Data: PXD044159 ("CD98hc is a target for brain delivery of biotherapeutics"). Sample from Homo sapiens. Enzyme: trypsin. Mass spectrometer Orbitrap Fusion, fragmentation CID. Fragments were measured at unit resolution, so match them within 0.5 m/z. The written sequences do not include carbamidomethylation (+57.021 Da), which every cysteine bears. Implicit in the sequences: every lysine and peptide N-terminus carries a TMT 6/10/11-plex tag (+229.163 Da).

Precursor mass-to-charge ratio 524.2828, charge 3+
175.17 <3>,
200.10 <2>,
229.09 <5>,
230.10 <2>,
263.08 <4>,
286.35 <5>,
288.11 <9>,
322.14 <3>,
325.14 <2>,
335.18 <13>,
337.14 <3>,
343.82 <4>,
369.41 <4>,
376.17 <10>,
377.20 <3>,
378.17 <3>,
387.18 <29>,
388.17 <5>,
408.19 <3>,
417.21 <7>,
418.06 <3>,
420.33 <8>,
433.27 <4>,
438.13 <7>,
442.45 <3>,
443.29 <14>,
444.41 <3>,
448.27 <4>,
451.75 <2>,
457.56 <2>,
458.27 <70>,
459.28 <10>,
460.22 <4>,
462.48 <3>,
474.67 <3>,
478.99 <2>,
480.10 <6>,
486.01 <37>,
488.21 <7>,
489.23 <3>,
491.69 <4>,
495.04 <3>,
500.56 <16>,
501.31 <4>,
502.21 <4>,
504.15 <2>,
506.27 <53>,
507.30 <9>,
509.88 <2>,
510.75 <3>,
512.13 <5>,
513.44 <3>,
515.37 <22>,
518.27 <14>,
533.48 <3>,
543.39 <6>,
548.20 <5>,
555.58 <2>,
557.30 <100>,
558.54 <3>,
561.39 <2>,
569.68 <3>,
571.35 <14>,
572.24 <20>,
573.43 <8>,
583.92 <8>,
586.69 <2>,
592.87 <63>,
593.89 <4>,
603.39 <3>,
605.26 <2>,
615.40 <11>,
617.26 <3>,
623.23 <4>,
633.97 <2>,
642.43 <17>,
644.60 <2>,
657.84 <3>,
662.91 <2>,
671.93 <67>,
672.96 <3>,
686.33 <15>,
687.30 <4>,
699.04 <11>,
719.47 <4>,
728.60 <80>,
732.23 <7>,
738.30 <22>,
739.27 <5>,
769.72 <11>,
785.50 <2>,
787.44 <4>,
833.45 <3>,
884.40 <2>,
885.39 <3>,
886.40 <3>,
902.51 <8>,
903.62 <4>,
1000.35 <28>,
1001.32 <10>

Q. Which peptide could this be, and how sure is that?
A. ETYDFDIAVLR, very strong

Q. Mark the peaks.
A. y2 (288.11); y6-NH3 2+ or y6-H2O 2+ (335.18); y3 (387.18); y3 13C (388.17); y7 2+ (417.21); b5 2+ (443.29); y4 (458.27); y4 13C (459.28); y8 2+ (474.67); b6 2+ (500.56); parent-H2O 3+ (518.27); b7 2+ (557.30); y5 (571.35); b8 2+ (592.87); b3-H2O (605.26); b3 (623.23); b9 2+ (642.43); y6 (686.33); y6 13C (687.30); b10 2+ (699.04); b4 (738.30); b4 13C (739.27); y7 (833.45); b5 (885.39); b6 (1000.35); b6 13C (1001.32)

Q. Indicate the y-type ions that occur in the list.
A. y2, y3, y4, y5, y6, y7 and y8.

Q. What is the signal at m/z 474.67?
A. The annotation at m/z 474.67 is y8 2+, which stands for the last 8 residues (DFDIAVLR), charge 2+.

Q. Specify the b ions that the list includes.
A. b3, b4, b5, b6, b7, b8, b9 and b10.

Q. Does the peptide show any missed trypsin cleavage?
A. The peptide contains none.